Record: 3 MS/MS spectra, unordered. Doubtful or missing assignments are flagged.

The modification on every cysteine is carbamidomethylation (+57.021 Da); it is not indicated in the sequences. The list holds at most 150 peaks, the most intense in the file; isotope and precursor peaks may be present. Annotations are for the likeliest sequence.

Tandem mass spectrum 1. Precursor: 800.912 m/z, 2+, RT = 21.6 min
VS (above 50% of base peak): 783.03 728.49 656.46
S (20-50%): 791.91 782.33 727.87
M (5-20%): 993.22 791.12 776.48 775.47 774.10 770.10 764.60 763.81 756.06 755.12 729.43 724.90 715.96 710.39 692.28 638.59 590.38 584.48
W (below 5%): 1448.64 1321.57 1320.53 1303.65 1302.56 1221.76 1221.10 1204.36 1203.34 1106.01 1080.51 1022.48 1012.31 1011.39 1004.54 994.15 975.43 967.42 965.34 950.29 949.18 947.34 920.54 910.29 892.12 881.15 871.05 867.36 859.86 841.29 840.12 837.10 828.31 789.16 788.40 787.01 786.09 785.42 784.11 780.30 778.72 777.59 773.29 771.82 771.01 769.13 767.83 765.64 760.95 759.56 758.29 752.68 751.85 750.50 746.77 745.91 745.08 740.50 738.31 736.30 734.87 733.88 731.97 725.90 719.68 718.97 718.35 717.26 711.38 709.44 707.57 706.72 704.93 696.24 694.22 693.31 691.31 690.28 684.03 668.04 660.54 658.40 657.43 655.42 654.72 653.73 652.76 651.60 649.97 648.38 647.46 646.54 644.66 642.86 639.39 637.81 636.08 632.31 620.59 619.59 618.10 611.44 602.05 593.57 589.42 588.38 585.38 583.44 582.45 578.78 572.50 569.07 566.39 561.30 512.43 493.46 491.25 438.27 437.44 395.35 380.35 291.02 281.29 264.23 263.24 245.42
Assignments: 590.38 y5, 691.31 y6 +T, 1022.48 y9 +GHH, 773.29 b7, 910.29 b8 +H, 1011.39 b9 +T, 1221.76 b11 +PI, 1320.53 b12 +V, 724.90 b13(2+) +Q, 755.12 b7-H2O, 1302.56 b12-H2O, 715.96 b13-H2O(2+), 791.91 prec-H2O(2+), 756.06 b7-H2O 13C, 1012.31 b9 13C, 1321.57 b12 13C
Putative peptide: EGTYQGHHTPIVQK[Label:13C(6)] (almost certain, 99%)
Calculated mass: 1599.8101 Da
Matched intensity: 17%
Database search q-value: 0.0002

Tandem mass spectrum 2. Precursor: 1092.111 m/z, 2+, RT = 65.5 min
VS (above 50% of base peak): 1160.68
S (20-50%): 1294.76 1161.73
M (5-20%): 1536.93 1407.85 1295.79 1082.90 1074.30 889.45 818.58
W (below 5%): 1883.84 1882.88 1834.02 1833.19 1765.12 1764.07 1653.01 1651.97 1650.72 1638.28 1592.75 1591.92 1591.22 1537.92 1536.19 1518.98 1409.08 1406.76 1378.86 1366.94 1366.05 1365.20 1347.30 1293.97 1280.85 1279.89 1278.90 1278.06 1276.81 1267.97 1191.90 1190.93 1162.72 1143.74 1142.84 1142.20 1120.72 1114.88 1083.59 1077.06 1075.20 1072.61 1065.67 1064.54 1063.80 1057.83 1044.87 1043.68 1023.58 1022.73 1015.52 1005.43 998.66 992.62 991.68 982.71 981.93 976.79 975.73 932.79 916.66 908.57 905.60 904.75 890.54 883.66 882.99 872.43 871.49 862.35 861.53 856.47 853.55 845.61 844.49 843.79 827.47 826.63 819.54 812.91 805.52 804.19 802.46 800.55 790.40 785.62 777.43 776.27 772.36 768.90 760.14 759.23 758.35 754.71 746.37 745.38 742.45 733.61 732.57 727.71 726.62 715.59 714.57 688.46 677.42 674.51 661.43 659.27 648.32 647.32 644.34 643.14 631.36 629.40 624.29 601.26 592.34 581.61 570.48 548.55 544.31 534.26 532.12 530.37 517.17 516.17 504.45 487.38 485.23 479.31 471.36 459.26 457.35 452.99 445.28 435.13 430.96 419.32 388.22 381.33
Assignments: 592.34 y5, 818.58 y7 +PE, 1160.68 y11, 1407.85 y13 +IK[Label:13C(6)], 1536.93 y14 +E, 1651.97 y15 +D, 882.99 y16(2+) +L, 932.79 y17(2+) +V, 647.32 b6, 776.27 b7 +E, 1023.58 b9 +IK[Label:13C(6)], 760.14 y14-H2O(2+), 629.40 b6-H2O, 758.35 b7-H2O, 861.53 a8, 889.45 b8 or y8, 1294.76 y12 or b12, 1082.90 prec-H2O(2+), 648.32 b6 13C, 759.23 b7-H2O 13C, 777.43 b7 13C, 819.54 y7 13C, 1161.73 y11 13C, 1537.92 y14 13C, 1653.01 y15 13C
Putative peptide: YGVVLDEIK[Label:13C(6)]PSSAPELQAVR[Label:13C(6)] (almost certain, 99%)
Calculated mass: 2182.2036 Da
Matched intensity: 60%
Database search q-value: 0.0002
Taxon: Mus musculus

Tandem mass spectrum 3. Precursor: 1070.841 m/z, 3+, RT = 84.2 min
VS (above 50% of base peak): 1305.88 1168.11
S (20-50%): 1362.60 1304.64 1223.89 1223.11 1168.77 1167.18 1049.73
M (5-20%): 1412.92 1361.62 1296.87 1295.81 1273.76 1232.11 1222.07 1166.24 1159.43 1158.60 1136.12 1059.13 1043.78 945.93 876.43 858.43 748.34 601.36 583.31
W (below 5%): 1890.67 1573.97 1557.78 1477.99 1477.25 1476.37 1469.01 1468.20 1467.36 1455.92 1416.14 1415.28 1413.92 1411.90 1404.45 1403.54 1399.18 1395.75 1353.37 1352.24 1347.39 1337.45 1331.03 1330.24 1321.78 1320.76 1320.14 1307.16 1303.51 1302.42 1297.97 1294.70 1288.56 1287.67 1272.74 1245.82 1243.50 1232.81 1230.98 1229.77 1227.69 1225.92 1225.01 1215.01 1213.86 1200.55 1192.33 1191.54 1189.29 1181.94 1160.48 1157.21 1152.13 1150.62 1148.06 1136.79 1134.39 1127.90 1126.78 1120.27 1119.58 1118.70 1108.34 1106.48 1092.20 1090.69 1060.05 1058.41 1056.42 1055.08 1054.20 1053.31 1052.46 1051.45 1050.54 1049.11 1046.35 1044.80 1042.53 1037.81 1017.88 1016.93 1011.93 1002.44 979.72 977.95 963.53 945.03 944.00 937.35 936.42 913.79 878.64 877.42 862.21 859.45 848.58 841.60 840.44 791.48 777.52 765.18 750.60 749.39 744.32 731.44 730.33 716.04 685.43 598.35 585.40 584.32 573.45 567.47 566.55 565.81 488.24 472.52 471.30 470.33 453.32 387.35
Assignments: 1890.67 y17, 945.93 y17(2+), 1002.44 y18(2+) +I, 1168.11 y21(2+) +PSF, 1232.11 y22(2+) +Q, 1305.88 y23(2+) +F, 1362.60 y24(2+) +L, 1412.92 y25(2+) +T, 1477.25 y26(2+) +E, 601.36 b5, 748.34 b6 +F, 876.43 b7 +Q, 1320.76 b11, 1167.18 b21(2+), 1223.11 y22-H2O(2+), 1223.89 y22-NH3(2+), 583.31 b5-H2O, 730.33 b6-H2O, 858.43 b7-H2O, 1042.53 b9-H2O, 1303.51 b11-NH3, 1159.43 y21-H2O(2+) or y21-NH3(2+), 584.32 b5-H2O 13C, 731.44 b6-H2O 13C, 749.39 b6 13C, 877.42 b7 13C, 1321.78 b11 13C
Putative peptide: CPETLFQPSFIGMESAGIHETTYNSIM[Oxidation]K[Label:13C(6)] (more likely than not, 80%); else CPETLFQPSFIGM[Oxidation]ESAGIHETTYNSIMK[Label:13C(6)] (less likely, 10%)

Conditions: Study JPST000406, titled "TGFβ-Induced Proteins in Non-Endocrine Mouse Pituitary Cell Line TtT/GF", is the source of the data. Species sampled: Mus musculus. Proteolytic enzyme: trypsin. Which instrument? LTQ Orbitrap. MS2 resolution: low (0.5 m/z tolerance).